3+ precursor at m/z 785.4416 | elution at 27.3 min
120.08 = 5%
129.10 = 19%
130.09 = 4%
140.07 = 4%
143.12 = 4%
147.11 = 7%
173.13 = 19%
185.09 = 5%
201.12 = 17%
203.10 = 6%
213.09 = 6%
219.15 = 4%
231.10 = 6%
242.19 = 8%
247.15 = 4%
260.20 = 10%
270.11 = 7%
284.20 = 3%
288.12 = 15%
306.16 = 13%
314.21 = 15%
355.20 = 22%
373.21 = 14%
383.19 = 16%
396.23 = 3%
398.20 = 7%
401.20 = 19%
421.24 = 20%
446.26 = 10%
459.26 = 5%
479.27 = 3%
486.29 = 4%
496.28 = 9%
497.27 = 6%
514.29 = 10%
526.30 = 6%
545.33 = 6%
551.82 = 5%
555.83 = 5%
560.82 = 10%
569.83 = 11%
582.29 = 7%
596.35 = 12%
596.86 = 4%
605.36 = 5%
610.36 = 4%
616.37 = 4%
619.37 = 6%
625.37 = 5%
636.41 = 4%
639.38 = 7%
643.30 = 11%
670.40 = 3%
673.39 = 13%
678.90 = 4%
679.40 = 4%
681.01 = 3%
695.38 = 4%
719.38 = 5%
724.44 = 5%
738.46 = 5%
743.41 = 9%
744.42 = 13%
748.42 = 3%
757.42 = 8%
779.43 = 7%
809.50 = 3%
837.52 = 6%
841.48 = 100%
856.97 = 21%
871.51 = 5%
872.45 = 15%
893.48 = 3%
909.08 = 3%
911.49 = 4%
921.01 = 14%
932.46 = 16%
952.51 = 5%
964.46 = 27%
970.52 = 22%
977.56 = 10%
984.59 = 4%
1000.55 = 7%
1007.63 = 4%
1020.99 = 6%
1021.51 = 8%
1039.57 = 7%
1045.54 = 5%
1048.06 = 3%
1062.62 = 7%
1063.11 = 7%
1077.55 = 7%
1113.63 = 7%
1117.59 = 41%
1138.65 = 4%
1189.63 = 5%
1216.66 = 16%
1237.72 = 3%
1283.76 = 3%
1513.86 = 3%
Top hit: ETGIIKPGDKVVFEPAGAVGEIK [almost certain]
Modified residues: none
Calculated monoisotopic mass: 2353.2893 Da
Precursor mass error: +5.8 ppm
Protein: Elongation factor 1-alpha (tuf, Q6LXI1)
Neutral mass: 2353.303 Da
Specificity: one end was not made by the enzyme
Annotated peaks:
147.11  y1
260.20  y2
446.26  y4
545.33  y5
616.37  y6
673.39  y7
744.42  y8
841.48  y9
421.24  y9^2
970.52  y10
1117.59  y11
1216.66  y12
856.97  y17^2
921.01  y18^2
977.56  y19^2
1062.62  y21^2
231.10  b2
288.12  b3
401.20  b4
514.29  b5
911.49  b9
1039.57  b10
1138.65  b11
569.83  b11^2
1237.72  b12
619.37  b12^2
757.42  b14^2
1048.06  b21^2
129.10  y1-H2O
130.09  y1-NH3
242.19  y2-H2O
952.51  y10-H2O
213.09  b2-H2O
270.11  b3-H2O
383.19  b4-H2O
496.28  b5-H2O
893.48  b9-H2O
560.82  b11-H2O^2
610.36  b12-H2O^2
748.42  b14-H2O^2
203.10  a2
373.21  a4
486.29  a5
779.43  precursor-H2O^3
219.15  int. VF-CO
247.15  int. VF
284.20  int. GII
396.23  int. PAGAV
398.20  int. KPGD
497.27  int. PGDKV
596.35  int. PGDKVV
120.08  immonium F

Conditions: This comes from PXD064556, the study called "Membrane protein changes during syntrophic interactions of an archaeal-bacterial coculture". Organisms in this study: Nitratidesulfovibrio vulgaris str. Hildenborough and Methanococcus maripaludis S2. Recorded for this sample: treatment: monoculture; material: whole cells; medium: CCMA medium, anaerobic, 37 °C; time: stationary phase. The proteins underwent trypsin digestion. Fragment spectra were generated by HCD and measured on Orbitrap Exploris 480.